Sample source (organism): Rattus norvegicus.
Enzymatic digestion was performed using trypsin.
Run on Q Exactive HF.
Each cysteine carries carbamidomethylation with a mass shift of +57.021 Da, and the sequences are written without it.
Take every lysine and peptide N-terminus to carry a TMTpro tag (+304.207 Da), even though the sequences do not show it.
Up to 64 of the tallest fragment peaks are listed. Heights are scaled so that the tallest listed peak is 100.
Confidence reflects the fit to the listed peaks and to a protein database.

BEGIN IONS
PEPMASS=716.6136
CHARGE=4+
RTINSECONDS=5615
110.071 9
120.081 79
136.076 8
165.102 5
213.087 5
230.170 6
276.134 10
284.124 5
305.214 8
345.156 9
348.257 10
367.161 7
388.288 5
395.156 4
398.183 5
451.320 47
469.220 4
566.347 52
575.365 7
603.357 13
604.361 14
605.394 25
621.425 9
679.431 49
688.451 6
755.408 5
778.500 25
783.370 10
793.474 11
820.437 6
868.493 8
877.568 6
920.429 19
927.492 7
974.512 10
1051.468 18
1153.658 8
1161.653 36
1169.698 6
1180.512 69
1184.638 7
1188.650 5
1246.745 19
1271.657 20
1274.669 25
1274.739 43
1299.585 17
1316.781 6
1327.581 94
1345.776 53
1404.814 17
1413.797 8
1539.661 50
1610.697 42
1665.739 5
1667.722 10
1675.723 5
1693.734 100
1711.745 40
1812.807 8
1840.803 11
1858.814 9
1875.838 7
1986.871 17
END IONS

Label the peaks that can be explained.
{"451.32": "y1", "566.35": "y2", "679.43": "y3", "778.50": "y4", "877.57": "y5", "783.37": "b4", "920.43": "b5", "1051.47": "b6", "1180.51": "b7", "1327.58": "b8", "1539.66": "b10", "1610.70": "b11", "1711.75": "b12", "1858.81": "b13", "1986.87": "b14", "1693.73": "b12-18", "1840.80": "b13-18", "1299.59": "a8", "213.09": "internal PD", "276.13": "internal FQ", "284.12": "internal PDA", "110.07": "imm. H", "120.08": "imm. F", "305.21": "intact tag"}

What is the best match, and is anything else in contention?
MDMTHMEFPDATFQVVLDK 0.99